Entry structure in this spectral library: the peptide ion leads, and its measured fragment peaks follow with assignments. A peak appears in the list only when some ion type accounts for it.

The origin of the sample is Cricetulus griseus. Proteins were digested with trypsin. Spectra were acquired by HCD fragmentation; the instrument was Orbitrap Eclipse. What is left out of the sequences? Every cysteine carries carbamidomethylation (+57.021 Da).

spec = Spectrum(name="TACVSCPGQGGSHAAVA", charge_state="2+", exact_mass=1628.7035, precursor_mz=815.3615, ms2=[(145.097,10.2,"a2"),(173.092,10.5,"b2"),(189.124,4.7,"y2"),(242.151,4.5,"y3-H2O"),(283.140,4.7,"internal-PGQ"),(313.187,6.8,"y4-H2O"),(329.127,5.6,"internal-CVS-H2O"),(333.123,42.5,"b3"),(347.139,11.3,"internal-CVS"),(432.192,16.0,"b4"),(468.258,5.2,"y5"),(501.213,5.7,"b5-H2O"),(507.169,5.3,"internal-CVSC"),(519.223,5.3,"b5"),(669.331,11.9,"y8"),(729.320,4.3,"y15^2+"),(729.818,5.1,"y15^2+ isotope"),(854.410,5.5,"y10"),(951.465,100.0,"y11"),(1094.473,5.3,"y12-NH3"),(1111.493,21.1,"y12"),(1198.528,49.7,"y13"),(1297.598,15.1,"y14")])
Probability correct: 99%